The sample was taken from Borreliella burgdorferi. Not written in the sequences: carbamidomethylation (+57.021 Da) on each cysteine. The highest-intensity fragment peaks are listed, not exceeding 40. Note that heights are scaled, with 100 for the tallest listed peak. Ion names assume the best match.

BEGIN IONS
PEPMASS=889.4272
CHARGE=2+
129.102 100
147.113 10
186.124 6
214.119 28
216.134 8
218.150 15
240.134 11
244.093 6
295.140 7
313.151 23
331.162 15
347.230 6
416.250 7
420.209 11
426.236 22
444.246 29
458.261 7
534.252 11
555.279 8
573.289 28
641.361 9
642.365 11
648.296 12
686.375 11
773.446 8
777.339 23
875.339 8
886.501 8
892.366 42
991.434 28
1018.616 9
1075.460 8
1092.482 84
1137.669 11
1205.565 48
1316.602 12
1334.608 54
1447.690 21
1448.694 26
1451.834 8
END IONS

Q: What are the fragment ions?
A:
* 147.113 = y_1
* 218.150 = y_2
* 420.209 = y_4
* 534.252 = y_5
* 648.296 = y_6
* 777.339 = y_7
* 892.366 = y_8
* 991.434 = y_9
* 1092.482 = y_10
* 1205.565 = y_11
* 1334.608 = y_12
* 1447.690 = y_13
* 331.162 = b_3
* 444.246 = b_4
* 573.289 = b_5
* 686.375 = b_6
* 129.102 = y_1-H2O
* 875.339 = y_8-NH3
* 1075.460 = y_10-NH3
* 1316.602 = y_12-H2O
* 313.151 = b_3-H2O
* 426.236 = b_4-H2O
* 555.279 = b_5-H2O
* 416.250 = a_4
* 216.134 = int(SK)
* 244.093 = int(EN)
* 458.261 = int(SKLE)
* 1448.694 = y_13 isotope

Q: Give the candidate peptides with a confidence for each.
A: N[+0.9840]SKLEITVDENNSDAK
Estimated probability: 99%
Could also be: nothing close